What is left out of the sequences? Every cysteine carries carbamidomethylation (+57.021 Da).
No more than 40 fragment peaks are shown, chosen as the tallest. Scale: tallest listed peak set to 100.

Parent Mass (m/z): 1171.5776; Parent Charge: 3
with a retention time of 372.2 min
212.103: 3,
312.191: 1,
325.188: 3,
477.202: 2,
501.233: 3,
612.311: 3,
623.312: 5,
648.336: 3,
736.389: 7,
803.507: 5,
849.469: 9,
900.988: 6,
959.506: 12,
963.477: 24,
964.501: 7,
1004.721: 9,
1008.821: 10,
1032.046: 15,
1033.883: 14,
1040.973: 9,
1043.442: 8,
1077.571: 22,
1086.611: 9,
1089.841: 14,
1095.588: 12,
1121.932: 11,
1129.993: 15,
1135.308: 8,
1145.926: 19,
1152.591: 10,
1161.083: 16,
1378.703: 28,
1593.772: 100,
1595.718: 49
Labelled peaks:
mz,ion
325.19,int(PNI)
477.20,int(LM[Dioxidation]EA)
623.31,y5
648.34,b6
736.39,y6
849.47,y7
959.51,y18(2+)
964.50,y8
1077.57,y9
1378.70,y12
1595.72,b16
Best match: KYGLDATNVGDEGGFAPNISGATEALDLLM[Dioxidation]EAIK
Estimated probability: 0.35

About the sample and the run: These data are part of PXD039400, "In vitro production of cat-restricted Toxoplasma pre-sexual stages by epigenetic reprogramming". Species in the dataset: Homo sapiens and Toxoplasma gondii RH. The sample: strain: RH AP2XII-1 mAID / AP2XI-2 mAID; material: infected human foreskin fibroblast cells; genotype: AP2XII-1 and AP2XI-2 conditional double knockdown (auxin-inducible degron); treatment: indole-3-acetic acid (AP2 depletion); time: 48 h; medium: DMEM with 10% fetal bovine serum. Digestion enzyme: trypsin. Spectrometer: Q Exactive HF.